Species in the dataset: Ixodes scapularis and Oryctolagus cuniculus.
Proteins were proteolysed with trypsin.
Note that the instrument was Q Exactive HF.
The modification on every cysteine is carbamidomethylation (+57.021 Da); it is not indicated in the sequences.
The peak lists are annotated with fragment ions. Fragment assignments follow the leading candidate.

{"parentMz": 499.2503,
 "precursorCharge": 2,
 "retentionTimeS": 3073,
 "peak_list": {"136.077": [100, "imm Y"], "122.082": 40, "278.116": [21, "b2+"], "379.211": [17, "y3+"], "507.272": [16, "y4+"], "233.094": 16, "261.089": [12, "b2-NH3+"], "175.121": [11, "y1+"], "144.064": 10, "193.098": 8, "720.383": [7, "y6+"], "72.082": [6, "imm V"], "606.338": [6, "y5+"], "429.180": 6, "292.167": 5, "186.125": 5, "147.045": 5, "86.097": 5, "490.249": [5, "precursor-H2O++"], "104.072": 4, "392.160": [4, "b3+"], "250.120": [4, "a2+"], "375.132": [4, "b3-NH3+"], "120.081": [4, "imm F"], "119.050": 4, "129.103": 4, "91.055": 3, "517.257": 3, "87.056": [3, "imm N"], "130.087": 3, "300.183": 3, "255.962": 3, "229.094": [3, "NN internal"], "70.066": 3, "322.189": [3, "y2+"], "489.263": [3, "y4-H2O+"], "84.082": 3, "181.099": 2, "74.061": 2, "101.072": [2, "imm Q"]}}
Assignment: YNNVQGFR
Confidence: very strong, 99%
Mods: none
Calculated mass: 996.4777 Da
Precursor error: +8.3 ppm
Matched intensity: 63%
Bonds covered: 6 of 7
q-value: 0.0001
Observed mass: 996.486 Da
Residues the ladder does not order: Y1-N2